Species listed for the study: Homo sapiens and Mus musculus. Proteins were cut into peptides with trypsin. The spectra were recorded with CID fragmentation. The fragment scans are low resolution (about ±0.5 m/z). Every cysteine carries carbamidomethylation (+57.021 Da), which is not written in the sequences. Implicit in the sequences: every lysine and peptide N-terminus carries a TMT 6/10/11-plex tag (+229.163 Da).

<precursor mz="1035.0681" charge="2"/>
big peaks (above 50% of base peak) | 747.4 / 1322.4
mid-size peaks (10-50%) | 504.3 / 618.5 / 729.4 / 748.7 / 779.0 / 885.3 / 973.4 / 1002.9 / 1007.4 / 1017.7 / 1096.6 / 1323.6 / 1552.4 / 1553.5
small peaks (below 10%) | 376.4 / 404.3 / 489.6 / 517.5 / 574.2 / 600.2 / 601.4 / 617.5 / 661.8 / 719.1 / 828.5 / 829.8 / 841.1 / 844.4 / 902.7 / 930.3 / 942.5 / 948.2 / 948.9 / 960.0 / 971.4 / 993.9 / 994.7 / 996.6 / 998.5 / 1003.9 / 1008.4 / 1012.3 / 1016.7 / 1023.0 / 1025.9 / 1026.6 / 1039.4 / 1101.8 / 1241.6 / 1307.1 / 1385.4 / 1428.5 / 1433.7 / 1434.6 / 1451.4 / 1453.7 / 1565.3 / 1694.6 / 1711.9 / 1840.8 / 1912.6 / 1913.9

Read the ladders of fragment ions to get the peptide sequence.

The precursor m/z of 1035.0681 at charge 2+ translates to a neutral mass of 2068.122 Da.

y series | from C-terminus | start H2O + H+ (19.018):
y2 504.3: +485.3 = a gap consistent with K(+229.16) + Q
y3 617.5: +113.2 = L/I
y5 828.5: +211.0 = a gap consistent with N + P
y6 885.3: +56.8 = G
y7 942.5: +57.2 = G
y8 1039.4: +96.9 = P
y9 1096.6: +57.2 = G
y11 1322.4: +225.8 = a gap consistent with E + P, or L/I + L/I
y12 1451.4: +129.0 = E
From: last y ion; to: whole peptide (MH+); difference: 617.7 = a gap, not read here

b series, reading in from the N-terminus, initial value a proton (1.007):
b2 404.3: +403.3 = a mass that would fit S + S, after taking off the terminal +229.16
b3 517.5: +113.2 = L/I
b4 618.5: +101.0 = T
b5 747.4: +128.9 = E
b6 844.4: +97.0 = P
b7 973.4: +129.0 = E
b(n) 1241.6: +268.2 = a gap consistent with H + M

These singly charged ions give only part of the sequence: <gap 403.3>LTEPEGPGG<gap 211.0>L<gap 485.3>. Read L as L or I.

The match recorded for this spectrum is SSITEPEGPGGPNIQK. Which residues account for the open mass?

Gap 403.3 -> (tmt)-SS (403.227)
Gap 211.0 -> PN (211.096)
Gap 485.3 -> QK(tmt) (485.316)
Total: 2068.121 Da calculated, 2068.122 Da from the precursor.

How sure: secure
Fragment assignments: 376.4 = y1 or a2, 404.3 = b2, 504.3 = y2, 517.5 = b3, 617.5 = y3, 618.5 = b4, 661.8 = y11^2, 729.4 = b5-H2O, 747.4 = b5, 828.5 = y5, 844.4 = b6, 885.3 = y6, 942.5 = y7, 973.4 = b7, 1012.3 = b8-H2O, 1025.9 = precursor-H2O^2, 1039.4 = y8, 1096.6 = y9, 1241.6 = b11, 1322.4 = y11, 1433.7 = y12-H2O, 1451.4 = y12